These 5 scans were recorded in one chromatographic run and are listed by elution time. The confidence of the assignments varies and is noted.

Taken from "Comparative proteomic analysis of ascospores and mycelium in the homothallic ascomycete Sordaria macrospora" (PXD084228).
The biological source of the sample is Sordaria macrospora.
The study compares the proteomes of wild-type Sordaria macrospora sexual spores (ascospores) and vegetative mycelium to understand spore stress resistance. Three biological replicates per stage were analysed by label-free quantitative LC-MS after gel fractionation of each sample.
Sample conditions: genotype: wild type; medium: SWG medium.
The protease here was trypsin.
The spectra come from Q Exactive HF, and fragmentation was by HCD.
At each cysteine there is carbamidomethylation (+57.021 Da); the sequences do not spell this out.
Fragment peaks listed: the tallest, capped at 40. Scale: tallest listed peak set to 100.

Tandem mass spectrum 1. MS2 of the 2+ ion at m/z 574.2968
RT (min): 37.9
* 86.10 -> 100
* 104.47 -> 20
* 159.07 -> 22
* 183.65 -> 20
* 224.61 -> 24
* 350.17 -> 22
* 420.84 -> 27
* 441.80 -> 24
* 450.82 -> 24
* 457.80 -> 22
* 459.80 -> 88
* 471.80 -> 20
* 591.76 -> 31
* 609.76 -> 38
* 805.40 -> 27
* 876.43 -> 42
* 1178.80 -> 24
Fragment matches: 805.40 [y7], 876.43 [y8], 159.07 [b2], 86.10 [imm(L/I)]
Ranking:
1. ASLAEELESAK | 90%

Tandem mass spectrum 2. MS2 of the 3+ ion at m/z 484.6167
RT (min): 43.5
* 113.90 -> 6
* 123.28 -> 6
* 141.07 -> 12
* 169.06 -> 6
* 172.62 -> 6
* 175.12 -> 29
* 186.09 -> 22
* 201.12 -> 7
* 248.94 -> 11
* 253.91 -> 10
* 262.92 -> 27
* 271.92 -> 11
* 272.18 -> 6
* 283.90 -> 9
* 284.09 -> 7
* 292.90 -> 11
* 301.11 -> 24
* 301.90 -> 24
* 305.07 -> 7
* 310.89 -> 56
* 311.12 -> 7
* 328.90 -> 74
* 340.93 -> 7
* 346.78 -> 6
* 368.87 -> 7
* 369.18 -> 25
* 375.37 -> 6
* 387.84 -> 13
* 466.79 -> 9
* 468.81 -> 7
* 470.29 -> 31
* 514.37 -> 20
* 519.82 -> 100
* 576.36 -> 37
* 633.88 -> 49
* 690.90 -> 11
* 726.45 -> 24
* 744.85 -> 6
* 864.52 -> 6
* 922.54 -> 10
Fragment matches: 175.12 [y1], 514.37 [y4], 726.45 [y6], 470.29 [y8 2+], 519.82 [y9 2+], 576.36 [y10 2+], 633.88 [y11 2+], 690.90 [y12 2+], 186.09 [b2], 301.11 [b3], 922.54 [y8-NH3], 169.06 [b2-NH3], 284.09 [b3-NH3]
Ranking:
1. ANDIVGRPDLILR | 99%

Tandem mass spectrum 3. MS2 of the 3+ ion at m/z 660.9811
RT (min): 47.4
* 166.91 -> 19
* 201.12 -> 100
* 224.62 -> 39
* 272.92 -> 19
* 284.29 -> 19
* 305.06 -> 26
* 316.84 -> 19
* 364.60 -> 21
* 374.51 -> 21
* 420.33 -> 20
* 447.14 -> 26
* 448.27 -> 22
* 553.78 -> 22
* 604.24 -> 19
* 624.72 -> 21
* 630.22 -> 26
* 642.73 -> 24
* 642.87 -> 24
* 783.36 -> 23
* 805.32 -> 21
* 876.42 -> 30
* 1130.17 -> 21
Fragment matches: nothing assigned
Ranking: none found

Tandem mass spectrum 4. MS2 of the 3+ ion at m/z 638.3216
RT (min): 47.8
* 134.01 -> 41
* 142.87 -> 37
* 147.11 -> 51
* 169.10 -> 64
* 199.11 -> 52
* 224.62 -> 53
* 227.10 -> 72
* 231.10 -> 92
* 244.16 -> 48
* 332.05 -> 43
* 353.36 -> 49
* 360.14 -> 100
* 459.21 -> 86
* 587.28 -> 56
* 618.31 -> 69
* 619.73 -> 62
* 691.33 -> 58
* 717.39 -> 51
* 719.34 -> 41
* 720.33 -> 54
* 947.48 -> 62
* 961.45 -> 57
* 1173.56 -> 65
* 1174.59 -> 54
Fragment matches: 147.11 [y1], 618.31 [y6], 717.39 [y7], 947.48 [y9], 1173.56 [y11], 587.28 [y11 2+], 231.10 [b2], 360.14 [b3], 459.21 [b4], 169.10 [int(PA)], 199.11 [int(PE-CO)], 227.10 [int(PE)]
Ranking:
1. TEEVPAIPETEVEAEAAK | 90%

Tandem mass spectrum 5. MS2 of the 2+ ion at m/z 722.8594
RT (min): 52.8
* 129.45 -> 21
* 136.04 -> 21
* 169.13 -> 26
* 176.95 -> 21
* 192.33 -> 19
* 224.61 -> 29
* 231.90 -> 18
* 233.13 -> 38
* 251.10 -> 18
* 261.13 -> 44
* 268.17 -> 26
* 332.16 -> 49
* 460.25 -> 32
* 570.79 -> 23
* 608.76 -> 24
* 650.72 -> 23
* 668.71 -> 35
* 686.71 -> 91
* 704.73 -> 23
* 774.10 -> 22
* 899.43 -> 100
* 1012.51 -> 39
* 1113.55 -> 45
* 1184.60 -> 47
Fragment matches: 460.25 [y4], 899.43 [y7], 1012.51 [y8], 1113.55 [y9], 1184.60 [y10], 261.13 [b2], 332.16 [b3], 268.17 [b3-CH4SO], 233.13 [a2]
Ranking:
1. M[Oxidation]LATLFYEPSTR | 90%